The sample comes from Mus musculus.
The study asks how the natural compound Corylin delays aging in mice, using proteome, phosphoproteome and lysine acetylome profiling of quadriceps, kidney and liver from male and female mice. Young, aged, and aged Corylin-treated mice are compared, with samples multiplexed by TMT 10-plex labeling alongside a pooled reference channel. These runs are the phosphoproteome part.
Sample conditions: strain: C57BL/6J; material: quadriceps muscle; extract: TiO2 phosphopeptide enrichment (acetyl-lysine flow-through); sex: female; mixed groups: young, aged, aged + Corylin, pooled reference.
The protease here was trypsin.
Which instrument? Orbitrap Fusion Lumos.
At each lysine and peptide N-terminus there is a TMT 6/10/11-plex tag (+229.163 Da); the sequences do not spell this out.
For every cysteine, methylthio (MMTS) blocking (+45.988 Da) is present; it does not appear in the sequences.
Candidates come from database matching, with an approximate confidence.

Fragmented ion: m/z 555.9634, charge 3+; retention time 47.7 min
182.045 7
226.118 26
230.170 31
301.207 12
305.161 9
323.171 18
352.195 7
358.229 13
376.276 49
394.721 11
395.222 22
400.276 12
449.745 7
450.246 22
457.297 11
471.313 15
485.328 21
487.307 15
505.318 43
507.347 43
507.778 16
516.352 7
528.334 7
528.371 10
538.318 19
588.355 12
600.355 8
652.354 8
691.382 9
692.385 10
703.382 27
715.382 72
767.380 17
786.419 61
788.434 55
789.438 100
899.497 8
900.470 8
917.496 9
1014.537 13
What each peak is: {"230.17": "whole tag", "358.23": "b1", "376.28": "y1", "471.31": "b2", "487.31": "y2-H2O", "505.32": "y2", "588.36": "y3-CH4SO", "600.36": "b3", "652.35": "y3", "703.38": "y4-CH4SO", "715.38": "b4", "767.38": "y4", "786.42": "b5", "899.50": "b6", "1014.54": "b7"}
Best match: QIQ[Deamidated]DAIDM[Oxidation]EK 99%
Modified residues: deamidation on Q3 and oxidation on M8
Chemical formula: C65[13C]8H122N14[15N]2O25S
Calculated monoisotopic mass: 1664.8697 Da
Cleavages seen: 9 of 9
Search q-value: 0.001
Protein: ATP synthase peripheral stalk subunit b, mitochondrial (Atp5pb, Q9CQQ7)
Location: 145-154
Species: Mus musculus
Neutral mass: 1664.868 Da